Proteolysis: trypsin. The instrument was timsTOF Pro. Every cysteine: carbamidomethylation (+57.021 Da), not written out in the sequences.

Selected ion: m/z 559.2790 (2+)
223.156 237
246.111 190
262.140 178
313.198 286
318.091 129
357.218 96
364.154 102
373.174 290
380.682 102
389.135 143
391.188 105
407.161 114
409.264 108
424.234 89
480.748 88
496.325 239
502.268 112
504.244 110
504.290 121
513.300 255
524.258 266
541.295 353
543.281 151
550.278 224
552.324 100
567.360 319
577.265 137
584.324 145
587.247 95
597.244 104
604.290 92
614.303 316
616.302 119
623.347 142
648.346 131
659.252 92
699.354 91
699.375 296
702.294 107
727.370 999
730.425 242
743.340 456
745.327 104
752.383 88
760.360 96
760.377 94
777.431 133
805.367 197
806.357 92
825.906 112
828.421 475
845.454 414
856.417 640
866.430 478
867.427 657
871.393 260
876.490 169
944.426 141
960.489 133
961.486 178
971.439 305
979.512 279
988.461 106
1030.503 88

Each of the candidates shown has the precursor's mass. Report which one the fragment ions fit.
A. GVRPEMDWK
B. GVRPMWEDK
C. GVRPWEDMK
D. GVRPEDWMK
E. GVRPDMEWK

B - GVRPMWEDK.

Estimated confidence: very high
Interpreted peaks:
mz,ion
262.140,y2
313.198,b3
373.174,y3-H2O
391.188,y3
513.300,a5
524.258,b5-NH3
541.295,b5
550.278,parent-H2O++
577.265,y4
659.252,internal PMWED
699.375,a6
727.370,b6
805.367,y6
828.421,a7
856.417,b7
944.426,y7-NH3
971.439,b8